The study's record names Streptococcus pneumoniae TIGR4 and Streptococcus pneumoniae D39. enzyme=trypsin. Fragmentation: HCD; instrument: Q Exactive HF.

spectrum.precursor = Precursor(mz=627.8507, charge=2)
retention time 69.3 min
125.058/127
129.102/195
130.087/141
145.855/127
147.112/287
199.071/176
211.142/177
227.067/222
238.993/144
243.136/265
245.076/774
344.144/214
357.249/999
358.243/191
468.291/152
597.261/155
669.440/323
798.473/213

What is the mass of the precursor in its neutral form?
1253.687 Da; that is (m/z − 1.00728) times 2.

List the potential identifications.
EDVLELAQPLK
Conf.: 99%
Other possibilities: none in contention

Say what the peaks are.
129.10 y1-H2O, 130.09 y1-NH3, 147.11 y1, 211.14 int(PL), 227.07 b2-H2O, 245.08 b2, 344.14 b3, 357.25 y3, 798.47 y7

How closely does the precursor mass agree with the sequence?
Taking 627.8506 as the calculated m/z, the error equals +0.1 ppm.

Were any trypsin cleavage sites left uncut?
No missed cleavages.